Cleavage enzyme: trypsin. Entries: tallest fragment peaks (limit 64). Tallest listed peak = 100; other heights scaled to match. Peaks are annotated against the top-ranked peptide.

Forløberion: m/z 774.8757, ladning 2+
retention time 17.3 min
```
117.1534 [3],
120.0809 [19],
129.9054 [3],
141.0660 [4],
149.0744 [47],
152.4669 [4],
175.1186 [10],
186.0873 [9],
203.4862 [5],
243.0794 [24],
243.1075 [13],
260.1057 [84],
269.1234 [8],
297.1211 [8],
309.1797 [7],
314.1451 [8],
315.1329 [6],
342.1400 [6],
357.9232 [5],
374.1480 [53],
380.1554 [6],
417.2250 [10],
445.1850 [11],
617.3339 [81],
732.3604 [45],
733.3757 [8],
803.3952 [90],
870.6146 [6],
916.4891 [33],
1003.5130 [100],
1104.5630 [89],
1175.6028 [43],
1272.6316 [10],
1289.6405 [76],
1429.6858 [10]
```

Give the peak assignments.
175.1186 is y1 | 186.0873 is internal-NA | 243.0794 is b2-NH3 | 243.1075 is internal-QN | 260.1057 is b2 | 314.1451 is internal-QNA | 374.1480 is b3 | 445.1850 is b4 | 617.3339 is y5 | 732.3604 is y6 | 803.3952 is y7 | 916.4891 is y8 | 1003.5130 is y9 | 1104.5630 is y10 | 1175.6028 is y11 | 1289.6405 is y12

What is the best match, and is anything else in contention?
1. MQNATSLADSLNQR, probability 0.99

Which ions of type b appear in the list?
b2, b3 and b4.

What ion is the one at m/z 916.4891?
m/z 916.4891 is y8: the last 8 residues (LADSLNQR), charge 1+.

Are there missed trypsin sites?
No site was missed.